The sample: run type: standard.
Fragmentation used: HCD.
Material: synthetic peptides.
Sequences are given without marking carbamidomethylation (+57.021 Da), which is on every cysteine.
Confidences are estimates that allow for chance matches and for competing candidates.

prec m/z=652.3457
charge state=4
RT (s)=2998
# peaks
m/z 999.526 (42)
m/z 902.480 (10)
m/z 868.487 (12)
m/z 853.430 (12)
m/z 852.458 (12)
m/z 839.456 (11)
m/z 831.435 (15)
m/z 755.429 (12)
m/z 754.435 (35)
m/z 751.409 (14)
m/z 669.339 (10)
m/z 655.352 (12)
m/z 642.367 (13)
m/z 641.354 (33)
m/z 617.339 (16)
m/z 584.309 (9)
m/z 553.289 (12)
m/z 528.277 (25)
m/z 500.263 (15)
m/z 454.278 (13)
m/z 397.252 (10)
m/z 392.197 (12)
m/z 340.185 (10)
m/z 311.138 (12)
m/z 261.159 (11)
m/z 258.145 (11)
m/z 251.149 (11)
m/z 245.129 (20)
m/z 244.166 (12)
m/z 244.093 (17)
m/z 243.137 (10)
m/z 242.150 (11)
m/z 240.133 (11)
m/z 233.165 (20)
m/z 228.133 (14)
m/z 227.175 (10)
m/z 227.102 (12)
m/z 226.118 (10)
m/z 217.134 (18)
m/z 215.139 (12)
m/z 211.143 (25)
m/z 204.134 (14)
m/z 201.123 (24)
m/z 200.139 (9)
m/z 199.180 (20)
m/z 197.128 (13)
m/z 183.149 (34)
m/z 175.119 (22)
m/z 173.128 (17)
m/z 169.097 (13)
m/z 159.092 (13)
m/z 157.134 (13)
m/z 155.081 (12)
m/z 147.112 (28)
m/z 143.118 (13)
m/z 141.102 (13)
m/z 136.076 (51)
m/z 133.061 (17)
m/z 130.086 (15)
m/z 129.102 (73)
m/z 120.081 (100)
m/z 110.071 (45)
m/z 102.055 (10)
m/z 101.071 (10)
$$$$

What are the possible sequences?
RLEELLNSTFYLQPADVYGHLK, near certain, 99%

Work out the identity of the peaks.
101.071: imm. Q | 102.055: imm. E | 110.071: imm. H | 120.081: imm. F | 129.102: y(1)-H2O+ | 130.086: y(1)-NH3+ | 136.076: imm. Y | 147.112: y(1)+ | 397.252: y(3)+ | 454.278: y(4)+ | 500.263: y(9)++ | 528.277: b(4)+ | 617.339: y(5)+ | 641.354: b(5)+ | 754.435: b(6)+ | 831.435: y(7)+ | 868.487: b(7)+ | 902.480: y(8)+ | 999.526: y(9)+

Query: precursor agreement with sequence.
From the calculated m/z, 652.3458, an error of -0.1 ppm follows.

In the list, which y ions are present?
y1, y3, y4, y5, y7, y8 and y9.

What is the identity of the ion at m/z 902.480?
The identity of the m/z 902.480 peak is y(8)+: the last 8 residues (ADVYGHLK), charge 1+.

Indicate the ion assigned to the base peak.
You are looking at imm. F at m/z 120.081, which corresponds to the immonium ion of phenylalanine.